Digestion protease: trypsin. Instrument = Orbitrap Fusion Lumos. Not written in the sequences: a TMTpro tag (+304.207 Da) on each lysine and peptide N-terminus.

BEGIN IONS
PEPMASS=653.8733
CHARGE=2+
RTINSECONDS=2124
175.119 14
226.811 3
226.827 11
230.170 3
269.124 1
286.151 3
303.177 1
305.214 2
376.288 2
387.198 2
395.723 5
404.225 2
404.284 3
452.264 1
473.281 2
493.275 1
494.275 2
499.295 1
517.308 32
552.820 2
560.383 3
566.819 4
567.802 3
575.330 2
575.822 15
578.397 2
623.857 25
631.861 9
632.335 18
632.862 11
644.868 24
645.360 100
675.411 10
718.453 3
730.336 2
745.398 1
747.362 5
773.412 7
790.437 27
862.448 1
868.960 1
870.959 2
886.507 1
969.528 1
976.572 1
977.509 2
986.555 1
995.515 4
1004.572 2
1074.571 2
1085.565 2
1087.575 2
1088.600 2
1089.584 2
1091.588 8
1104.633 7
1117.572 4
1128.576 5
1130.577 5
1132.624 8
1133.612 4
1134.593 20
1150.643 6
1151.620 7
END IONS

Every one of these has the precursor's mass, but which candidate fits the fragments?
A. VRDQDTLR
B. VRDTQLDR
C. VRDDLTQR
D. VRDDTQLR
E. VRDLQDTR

C, sequence VRDDLTQR. Looking at matched b and y ions, we get 8 for A, 8 for B, 15 for C, 11 for D and 8 for E.

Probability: 99%
Fragment annotation: 645.360 is p-NH3^2, 517.308 is y(4), 790.437 is b(4), 644.868 is p-H2O^2, 632.335 is y(5), 175.119 is y(1), 675.411 is b(3), 1132.624 is b(7), 773.412 is b(4)-NH3, 1104.633 is a(7), 747.362 is y(6), 395.723 is b(4)^2, 566.819 is b(7)^2, 404.284 is b(1), 286.151 is y(2)-NH3, 560.383 is b(2), 730.336 is y(6)-NH3, 1004.572 is b(6), 404.225 is y(3), 305.214 is tag ion, 376.288 is a(1), 387.198 is y(3)-NH3, 494.275 is b(6)-NH3^2, 303.177 is y(2), 499.295 is y(4)-H2O, 452.264 is b(5)^2, 976.572 is a(6), 986.555 is b(6)-H2O